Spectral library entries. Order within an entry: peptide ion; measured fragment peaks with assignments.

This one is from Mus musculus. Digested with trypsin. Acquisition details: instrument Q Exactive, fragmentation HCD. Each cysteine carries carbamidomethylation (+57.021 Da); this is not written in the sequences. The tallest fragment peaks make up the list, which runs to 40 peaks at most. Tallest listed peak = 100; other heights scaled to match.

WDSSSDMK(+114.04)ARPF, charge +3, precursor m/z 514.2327
(1065.504,10) = y8
(978.485,11) = y7
(864.447,5)
(863.455,13) = y6
(809.275,7) = b7
(732.414,31) = y5
(675.393,6)
(661.210,10)
(643.195,5)
(620.786,6)
(618.373,5)
(528.174,5)
(490.277,100) = y4
(432.229,11) = y6^2+
(419.240,19) = y3
(403.720,6)
(366.711,7) = y5^2+
(359.119,7)
(354.108,7)
(338.200,11)
(302.112,7) = b2
(285.086,19)
(272.087,11)
(263.138,40) = y2
(228.145,6) = internal-AR
(211.119,8)
(203.065,8) = internal-DS
(202.086,6)
(175.071,15) = internal-SS
(170.060,58)
(159.092,79) = imm(W)
(157.061,5) = internal-SS-H2O
(147.076,6) = internal-SS-CO
(141.102,11)
(136.075,8)
(132.081,28)
(130.065,24)
(129.102,14)
(120.081,14) = imm(F)
(115.051,5)
ID confidence: 99%